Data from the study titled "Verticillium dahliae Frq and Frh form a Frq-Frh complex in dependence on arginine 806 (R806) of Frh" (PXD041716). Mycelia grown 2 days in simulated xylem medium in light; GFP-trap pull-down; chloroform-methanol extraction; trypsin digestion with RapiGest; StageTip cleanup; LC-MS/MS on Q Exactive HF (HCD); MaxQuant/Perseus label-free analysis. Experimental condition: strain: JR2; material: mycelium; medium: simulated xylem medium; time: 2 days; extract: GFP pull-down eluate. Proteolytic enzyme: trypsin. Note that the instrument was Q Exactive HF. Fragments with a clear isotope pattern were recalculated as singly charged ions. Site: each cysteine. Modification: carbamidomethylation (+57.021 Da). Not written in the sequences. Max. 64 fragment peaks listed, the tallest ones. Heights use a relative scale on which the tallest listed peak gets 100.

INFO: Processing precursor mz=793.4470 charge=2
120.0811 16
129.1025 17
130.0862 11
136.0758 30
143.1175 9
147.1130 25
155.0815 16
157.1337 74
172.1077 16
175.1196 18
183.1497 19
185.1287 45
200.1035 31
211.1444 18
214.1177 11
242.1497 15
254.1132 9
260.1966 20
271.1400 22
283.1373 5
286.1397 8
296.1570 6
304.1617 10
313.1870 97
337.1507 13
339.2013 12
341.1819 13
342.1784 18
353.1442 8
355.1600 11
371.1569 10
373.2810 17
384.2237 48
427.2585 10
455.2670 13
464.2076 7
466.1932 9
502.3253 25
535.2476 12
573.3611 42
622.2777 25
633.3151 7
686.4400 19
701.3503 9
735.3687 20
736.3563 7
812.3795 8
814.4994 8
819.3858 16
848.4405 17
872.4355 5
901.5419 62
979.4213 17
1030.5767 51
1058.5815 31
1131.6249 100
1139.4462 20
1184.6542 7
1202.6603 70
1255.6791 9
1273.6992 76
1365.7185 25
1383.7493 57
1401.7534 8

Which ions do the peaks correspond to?
* 1131.62 = y10
* 313.19 = b3
* 1273.70 = y12
* 157.13 = a2
* 1202.66 = y11
* 901.54 = y8
* 1383.75 = y13-18
* 1030.58 = y9
* 384.22 = b4
* 185.13 = b2
* 573.36 = y5
* 200.10 = internal QA
* 147.11 = y1
* 502.33 = y4
* 271.14 = internal QAA
* 260.20 = y2
* 686.44 = y6
* 373.28 = y3
* 129.10 = y1-18
* 172.11 = internal QA-28
* 242.15 = internal IQ
* 130.09 = y1-17
* 1255.68 = y12-18
* 1401.75 = y13
* 814.50 = y7
* 1184.65 = y11-18
* 296.16 = b3-17

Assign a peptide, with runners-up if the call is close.
AIQAATESQIAELLK (99%)